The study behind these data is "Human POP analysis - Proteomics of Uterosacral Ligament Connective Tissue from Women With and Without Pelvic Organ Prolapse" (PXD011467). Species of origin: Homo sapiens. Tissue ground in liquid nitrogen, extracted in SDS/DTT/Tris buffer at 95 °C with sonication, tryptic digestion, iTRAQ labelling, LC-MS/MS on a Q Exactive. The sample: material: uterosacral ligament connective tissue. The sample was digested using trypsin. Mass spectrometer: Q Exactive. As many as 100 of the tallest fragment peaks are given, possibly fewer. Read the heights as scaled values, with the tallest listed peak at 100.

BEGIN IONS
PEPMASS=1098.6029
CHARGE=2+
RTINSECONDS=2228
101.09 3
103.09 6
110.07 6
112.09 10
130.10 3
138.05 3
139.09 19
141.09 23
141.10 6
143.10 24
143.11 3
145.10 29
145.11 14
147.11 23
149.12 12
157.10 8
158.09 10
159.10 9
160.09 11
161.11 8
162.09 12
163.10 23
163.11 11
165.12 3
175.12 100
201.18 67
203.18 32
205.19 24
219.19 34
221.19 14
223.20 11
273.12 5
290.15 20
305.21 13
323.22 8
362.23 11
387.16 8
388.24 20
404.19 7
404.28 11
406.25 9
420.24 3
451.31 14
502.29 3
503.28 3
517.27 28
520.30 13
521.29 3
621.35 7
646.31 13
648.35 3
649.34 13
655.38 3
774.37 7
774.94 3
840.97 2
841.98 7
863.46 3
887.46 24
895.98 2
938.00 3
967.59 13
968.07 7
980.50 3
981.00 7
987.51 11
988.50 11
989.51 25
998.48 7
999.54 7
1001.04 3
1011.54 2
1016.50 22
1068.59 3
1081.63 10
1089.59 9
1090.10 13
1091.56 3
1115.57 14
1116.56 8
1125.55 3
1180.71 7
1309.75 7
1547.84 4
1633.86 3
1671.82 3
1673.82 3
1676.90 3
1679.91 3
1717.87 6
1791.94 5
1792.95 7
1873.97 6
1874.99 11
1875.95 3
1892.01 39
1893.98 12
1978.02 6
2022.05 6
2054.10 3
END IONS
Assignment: (itraq8)-TNEK(itraq8)VELQELNDR
Match confidence: very strong, 99%
Elemental formula: C79[13C]14H158N26[15N]2O32
Theoretical neutral mass: 2195.2007 Da
Matched intensity: 34%
Cleavages seen: 12 of 12
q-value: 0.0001
Observed mass: 2195.191 Da
Order taken from the database: none
Peaks accounted for:
* 112.09 = imm R-NH3
* 158.09 = y(1)-NH3
* 175.12 = y(1)
* 273.12 = y(2)-NH3
* 290.15 = y(2)
* 387.16 = y(3)-NH3
* 404.19 = y(3)
* 406.25 = b(1)
* 502.29 = b(2)-H2O
* 503.28 = b(2)-NH3
* 517.27 = y(4)
* 520.30 = b(2)
* 621.35 = a(3)
* 646.31 = y(5)
* 649.34 = b(3)
* 655.38 = b(6) 2+
* 774.37 = y(6)
* 887.46 = y(7)
* 895.98 = y(12) 2+
* 998.48 = y(8)-H2O
* 1011.54 = b(12) 2+
* 1016.50 = y(8)
* 1081.63 = b(4)
* 1089.59 = parent-H2O 2+
* 1090.10 = parent-NH3 2+
* 1115.57 = y(9)
* 1180.71 = b(5)
* 1309.75 = b(6)
* 1547.84 = y(10)
* 1676.90 = y(11)
* 1679.91 = b(9)